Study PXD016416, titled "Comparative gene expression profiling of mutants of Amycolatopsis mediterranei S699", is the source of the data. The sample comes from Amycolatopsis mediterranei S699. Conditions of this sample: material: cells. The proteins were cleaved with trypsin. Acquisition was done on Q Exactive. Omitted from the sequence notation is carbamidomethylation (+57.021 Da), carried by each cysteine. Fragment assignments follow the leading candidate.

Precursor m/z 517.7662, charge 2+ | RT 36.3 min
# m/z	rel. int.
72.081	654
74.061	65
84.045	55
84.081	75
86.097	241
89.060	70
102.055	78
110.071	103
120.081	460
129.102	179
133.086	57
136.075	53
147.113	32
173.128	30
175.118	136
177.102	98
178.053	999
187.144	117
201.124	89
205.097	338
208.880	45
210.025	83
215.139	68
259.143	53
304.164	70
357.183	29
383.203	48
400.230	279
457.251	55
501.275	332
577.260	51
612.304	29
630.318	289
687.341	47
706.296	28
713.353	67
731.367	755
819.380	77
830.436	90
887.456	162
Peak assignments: 731.367 y7, 72.081 imm V, 120.081 imm F, 205.097 b2, 501.275 y5, 630.318 y6, 400.230 y4, 887.456 y9, 175.118 y1, 177.102 a2, 830.436 y8, 201.124 internal VT, 102.055 imm E, 304.164 b3, 713.353 y7-H2O, 74.061 imm T, 84.045 imm E-H2O, 383.203 y4-NH3, 173.128 internal VT-CO, 357.183 y7-H2O++, 612.304 y6-H2O
Putative IDs:
- FGVTETPAGR	confident, 99%
Mods: none; Elemental formula: C45H71N13O15; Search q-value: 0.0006; Protein's organism: Amycolatopsis mediterranei